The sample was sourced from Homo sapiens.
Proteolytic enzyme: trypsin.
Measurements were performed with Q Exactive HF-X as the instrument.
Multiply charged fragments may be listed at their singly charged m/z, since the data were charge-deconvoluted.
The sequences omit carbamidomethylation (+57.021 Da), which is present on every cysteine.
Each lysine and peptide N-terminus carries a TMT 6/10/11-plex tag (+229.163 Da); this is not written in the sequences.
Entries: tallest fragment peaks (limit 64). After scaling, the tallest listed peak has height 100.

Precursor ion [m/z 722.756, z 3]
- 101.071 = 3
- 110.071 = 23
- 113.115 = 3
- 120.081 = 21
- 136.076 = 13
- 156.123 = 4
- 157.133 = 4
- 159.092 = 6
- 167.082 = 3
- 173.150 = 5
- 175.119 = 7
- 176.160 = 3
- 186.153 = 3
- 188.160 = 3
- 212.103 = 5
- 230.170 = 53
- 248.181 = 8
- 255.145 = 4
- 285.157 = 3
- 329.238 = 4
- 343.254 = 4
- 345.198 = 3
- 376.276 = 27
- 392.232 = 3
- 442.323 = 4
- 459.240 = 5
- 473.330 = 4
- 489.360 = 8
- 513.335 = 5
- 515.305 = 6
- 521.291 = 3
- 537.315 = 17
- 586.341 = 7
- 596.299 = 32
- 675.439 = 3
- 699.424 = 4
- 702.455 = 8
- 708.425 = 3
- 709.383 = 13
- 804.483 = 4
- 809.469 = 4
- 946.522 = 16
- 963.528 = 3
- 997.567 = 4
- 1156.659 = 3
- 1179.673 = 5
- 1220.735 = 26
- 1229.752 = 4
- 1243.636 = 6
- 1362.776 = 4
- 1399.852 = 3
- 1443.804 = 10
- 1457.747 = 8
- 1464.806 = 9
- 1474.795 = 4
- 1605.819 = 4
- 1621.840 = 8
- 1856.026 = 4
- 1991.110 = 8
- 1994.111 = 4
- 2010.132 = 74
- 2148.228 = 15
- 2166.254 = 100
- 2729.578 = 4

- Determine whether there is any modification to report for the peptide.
  No, nothing to report.

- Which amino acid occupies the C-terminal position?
  Lysine, symbol K.

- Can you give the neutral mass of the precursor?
  A neutral mass of 2165.246 Da follows from (m/z − 1.00728) × 3.

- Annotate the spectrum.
  120.081 immonium F | 159.092 immonium W | 230.170 intact tag | 376.276 y1 | 489.360 y2 | 675.439 y3 | 702.455 b2 | 804.483 y4 | 946.522 b4 | 1220.735 y7 | 1362.776 b7 | 1464.806 y9 | 1474.795 b8-NH3 | 2166.254 prec

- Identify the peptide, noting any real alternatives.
  KDEDLFREWLK - 99%

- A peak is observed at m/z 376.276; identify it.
  mz=376.276; ion=y1; description=the last residue (K), charge 1+

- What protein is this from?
  Barrier-to-autointegration factor (BANF1, O75531), residues 54 to 64.

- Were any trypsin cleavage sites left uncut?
  2 found, after K1 and R7.